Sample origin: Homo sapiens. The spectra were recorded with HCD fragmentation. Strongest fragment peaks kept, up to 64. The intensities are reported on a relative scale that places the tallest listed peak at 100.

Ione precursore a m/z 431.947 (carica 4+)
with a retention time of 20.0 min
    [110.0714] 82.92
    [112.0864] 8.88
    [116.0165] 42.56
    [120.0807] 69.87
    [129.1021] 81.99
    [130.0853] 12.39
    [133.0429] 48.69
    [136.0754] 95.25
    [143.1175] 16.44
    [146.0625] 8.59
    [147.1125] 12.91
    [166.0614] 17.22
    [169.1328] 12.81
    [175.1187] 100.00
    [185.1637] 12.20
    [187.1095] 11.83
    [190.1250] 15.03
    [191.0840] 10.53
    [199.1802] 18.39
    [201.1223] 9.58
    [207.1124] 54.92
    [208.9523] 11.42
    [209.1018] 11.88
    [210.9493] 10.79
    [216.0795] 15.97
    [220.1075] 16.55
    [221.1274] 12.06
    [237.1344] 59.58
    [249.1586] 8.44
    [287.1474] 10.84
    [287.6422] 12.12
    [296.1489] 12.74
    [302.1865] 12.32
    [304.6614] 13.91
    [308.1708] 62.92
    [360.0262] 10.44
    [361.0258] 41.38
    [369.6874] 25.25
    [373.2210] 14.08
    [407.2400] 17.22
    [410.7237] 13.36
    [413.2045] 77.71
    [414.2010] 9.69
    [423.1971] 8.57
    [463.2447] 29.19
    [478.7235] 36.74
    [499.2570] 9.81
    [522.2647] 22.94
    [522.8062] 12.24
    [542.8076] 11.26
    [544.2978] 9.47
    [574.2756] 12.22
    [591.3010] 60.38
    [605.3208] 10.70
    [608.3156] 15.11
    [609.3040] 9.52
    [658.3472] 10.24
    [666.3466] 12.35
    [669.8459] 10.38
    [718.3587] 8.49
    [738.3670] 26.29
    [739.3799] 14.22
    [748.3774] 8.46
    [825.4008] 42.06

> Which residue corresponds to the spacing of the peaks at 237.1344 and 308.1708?
The peaks are 71.0364 apart, matching alanine (A) with residue mass 71.0371.

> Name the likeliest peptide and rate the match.
* VHAVDSC[+57.0215]MSFQC[+57.0215]KR, probability 99%

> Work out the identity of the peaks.
175.1187: y1 | 110.0714: immonium H | 413.2045: y6++ | 120.0807: immonium F | 308.1708: b3 | 591.3010: y4 | 237.1344: b2 | 133.0429: immonium C(cam) | 825.4008: y6 | 478.7235: y7++ | 463.2447: y3 | 738.3670: y5 | 369.6874: y5++ | 522.2647: b5 | 407.2400: b4 | 296.1489: b6-H2O++ | 574.2756: y4-NH3 | 287.6422: y4-NH3++ | 209.1018: int HA | 609.3040: b6 | 112.0864: immonium R-NH3 | 423.1971: int HAVD

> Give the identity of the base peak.
The ion observed at m/z 175.1187 is y1. It represents the last residue (R), charge 1+.

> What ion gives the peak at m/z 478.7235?
Peak m/z 478.7235 -> y7++: the last 7 residues (MSFQCKR), charge 2+.